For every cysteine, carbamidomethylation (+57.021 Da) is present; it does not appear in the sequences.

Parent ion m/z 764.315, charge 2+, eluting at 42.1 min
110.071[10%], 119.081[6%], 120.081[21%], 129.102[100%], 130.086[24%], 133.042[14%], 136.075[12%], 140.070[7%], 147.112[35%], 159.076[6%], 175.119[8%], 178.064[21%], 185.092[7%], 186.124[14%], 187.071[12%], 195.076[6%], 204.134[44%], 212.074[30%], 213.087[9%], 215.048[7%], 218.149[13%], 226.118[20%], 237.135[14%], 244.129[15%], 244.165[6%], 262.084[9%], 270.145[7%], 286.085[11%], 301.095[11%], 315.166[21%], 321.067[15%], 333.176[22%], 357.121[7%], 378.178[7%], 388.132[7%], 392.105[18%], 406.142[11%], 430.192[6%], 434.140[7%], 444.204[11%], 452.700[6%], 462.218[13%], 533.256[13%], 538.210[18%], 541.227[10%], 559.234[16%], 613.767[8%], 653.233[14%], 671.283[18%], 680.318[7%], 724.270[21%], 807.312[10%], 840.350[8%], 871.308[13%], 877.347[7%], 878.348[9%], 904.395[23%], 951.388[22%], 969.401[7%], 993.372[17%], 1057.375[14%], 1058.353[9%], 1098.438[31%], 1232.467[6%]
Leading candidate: ADDKET[Formyl]CFAEEGK
Certainty: 0.90
Other contenders: -
PTMs: formylation on T6
Molecular formula: C62H94N16O27S
Calculated monoisotopic mass: 1526.6195 Da
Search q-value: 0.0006
Source protein: Albumin (ALB, P02768)
Taxon: Homo sapiens
Observed mass: 1526.615 Da
Residues the ladder does not order: A1-D2
Annotation: 120.081 [immonium F]; 129.102 [y1-H2O]; 130.086 [y1-NH3]; 133.042 [immonium C(cam)]; 147.112 [y1]; 159.076 [a2]; 186.124 [y2-H2O]; 187.071 [b2]; 204.134 [y2]; 315.166 [y3-H2O]; 333.176 [y3]; 430.192 [b4]; 444.204 [y4-H2O]; 462.218 [y4]; 533.256 [y5]; 541.227 [b5-H2O]; 559.234 [b5]; 613.767 [y10 2+]; 671.283 [y11 2+]; 680.318 [y6]; 840.350 [y7]; 951.388 [y8-H2O]; 969.401 [y8]; 1098.438 [y9]

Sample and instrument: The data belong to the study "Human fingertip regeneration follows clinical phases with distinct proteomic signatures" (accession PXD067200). Organism of origin: Homo sapiens. Recorded for this sample: material: wound fluid; clinical group: fingertip amputation wound; treatment: silicone finger cap. Proteins were cut into peptides with trypsin. Tandem mass spectra were obtained on Q Exactive HF.